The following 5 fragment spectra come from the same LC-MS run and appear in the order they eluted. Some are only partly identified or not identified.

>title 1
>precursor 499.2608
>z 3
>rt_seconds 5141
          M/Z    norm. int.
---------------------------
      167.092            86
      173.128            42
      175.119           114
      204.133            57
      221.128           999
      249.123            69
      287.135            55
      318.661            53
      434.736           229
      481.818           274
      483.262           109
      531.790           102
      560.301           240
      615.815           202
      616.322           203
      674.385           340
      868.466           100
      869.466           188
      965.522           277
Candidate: TFQGPPH[+57.0215]GITVER
Match confidence: 70%
Other candidates: other, 30%
Explained peaks:
- 175.119: y1
- 674.385: y6
- 868.466: y7
- 434.736: y7^2
- 965.522: y8
- 483.262: y8^2
- 531.790: y9^2
- 560.301: y10^2
- 249.123: b2
- 287.135: y2-NH3
- 615.815: y11-NH3^2
- 221.128: a2
- 616.322: y11-NH3^2 iso1

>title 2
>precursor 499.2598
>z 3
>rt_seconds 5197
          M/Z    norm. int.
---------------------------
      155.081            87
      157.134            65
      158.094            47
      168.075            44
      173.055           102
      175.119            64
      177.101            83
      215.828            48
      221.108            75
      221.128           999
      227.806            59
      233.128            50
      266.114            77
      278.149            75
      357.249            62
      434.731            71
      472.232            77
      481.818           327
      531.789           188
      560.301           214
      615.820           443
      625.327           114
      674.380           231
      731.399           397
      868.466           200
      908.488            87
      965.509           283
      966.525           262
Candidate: TFQGPPHGITVE[+57.0215]R
Match confidence: 65%
Other candidates: other, 35%
Explained peaks:
- 175.119: y1
- 674.380: y5
- 731.399: y6
- 868.466: y7
- 434.731: y7^2
- 965.509: y8
- 531.789: y9^2
- 560.301: y10^2
- 158.094: y1-NH3
- 615.820: y11-NH3^2
- 221.128: a2
- 155.081: int(GP)

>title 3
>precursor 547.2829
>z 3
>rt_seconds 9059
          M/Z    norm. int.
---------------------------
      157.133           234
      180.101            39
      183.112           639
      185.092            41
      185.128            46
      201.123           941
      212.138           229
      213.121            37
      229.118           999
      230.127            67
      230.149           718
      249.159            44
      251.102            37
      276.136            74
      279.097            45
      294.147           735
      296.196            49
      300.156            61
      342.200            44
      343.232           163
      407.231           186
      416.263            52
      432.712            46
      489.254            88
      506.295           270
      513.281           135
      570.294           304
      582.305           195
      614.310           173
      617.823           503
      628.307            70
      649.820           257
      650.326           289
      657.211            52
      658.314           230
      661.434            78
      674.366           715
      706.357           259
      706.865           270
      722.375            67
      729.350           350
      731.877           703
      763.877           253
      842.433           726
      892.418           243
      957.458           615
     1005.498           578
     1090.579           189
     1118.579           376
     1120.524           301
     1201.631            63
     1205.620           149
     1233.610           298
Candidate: unidentified

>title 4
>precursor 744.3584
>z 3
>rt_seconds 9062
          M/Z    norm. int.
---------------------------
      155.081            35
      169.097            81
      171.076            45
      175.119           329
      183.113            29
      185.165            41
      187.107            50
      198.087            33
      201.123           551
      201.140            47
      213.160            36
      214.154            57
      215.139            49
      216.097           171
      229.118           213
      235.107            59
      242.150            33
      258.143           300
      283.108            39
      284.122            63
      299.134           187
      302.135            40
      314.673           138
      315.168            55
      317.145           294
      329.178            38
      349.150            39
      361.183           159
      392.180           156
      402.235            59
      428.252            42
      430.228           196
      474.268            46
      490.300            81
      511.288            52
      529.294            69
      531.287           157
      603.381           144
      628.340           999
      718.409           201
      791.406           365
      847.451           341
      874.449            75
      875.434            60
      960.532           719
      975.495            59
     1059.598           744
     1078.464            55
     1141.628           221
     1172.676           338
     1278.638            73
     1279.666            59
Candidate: DLYANTVLSGGTTM[+15.9949]YPGIADR
Match confidence: 90%
Molecular formula: C96H151N25O34S
Mass error: -1.9 ppm
Explained peaks:
- 175.119: y1
- 361.183: y3
- 474.268: y4
- 531.287: y5
- 628.340: y6
- 314.673: y6^2
- 791.406: y7
- 229.118: b2
- 392.180: b3
- 201.123: a2
- 198.087: int(GGT-H2O)
- 216.097: int(GGT)
- 242.150: int(GIA)
- 258.143: int(LSG)
- 315.168: int(NTV)
- 317.145: int(GGTT)
- 349.150: int(YAN)
- 428.252: int(NTVL)

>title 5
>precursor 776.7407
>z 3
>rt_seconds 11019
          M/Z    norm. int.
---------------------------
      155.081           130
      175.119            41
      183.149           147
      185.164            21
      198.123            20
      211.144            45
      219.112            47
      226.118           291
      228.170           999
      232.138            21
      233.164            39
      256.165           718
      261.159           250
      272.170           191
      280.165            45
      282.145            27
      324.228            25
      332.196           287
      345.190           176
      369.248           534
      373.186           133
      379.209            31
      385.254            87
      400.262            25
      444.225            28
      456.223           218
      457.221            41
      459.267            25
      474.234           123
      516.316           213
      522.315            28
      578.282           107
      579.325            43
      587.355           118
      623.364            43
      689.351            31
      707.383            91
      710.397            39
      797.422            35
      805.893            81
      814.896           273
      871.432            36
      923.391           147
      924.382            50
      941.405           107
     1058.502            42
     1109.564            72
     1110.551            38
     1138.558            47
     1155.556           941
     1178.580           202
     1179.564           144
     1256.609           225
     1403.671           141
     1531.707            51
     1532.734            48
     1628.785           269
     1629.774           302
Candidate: [+57.0215]-VVLFALPGAFTPTC[+57.0215]SSTHLPR
Match confidence: 75%
Other candidates: other, 25%
Explained peaks:
- 175.119: y1
- 272.170: y2
- 385.254: y3
- 522.315: y4
- 623.364: y5
- 710.397: y6
- 797.422: y7
- 1058.502: y9
- 1155.556: y10
- 578.282: y10^2
- 1256.609: y11
- 1403.671: y12
- 1628.785: y15
- 814.896: y15^2
- 871.432: y16^2
- 256.165: b2
- 369.248: b3
- 516.316: b4
- 587.355: b5
- 805.893: y15-H2O^2
- 228.170: a2
- 155.081: int(PG)
- 183.149: int(LP-CO)
- 211.144: int(LP)
- 219.112: int(FA)
- 226.118: int(PGA)
- 233.164: int(LF-CO)
- 261.159: int(LF)
- 332.196: int(LFA)
- 373.186: int(PGAF)
- 474.234: int(PGAFT)
- 1629.774: y15 iso1

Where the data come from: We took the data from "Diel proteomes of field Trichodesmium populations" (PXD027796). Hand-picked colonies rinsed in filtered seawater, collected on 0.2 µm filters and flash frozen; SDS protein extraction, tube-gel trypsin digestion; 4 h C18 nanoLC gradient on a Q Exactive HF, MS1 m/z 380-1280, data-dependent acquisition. The enzyme used for digestion was trypsin. Which instrument? Q Exactive HF.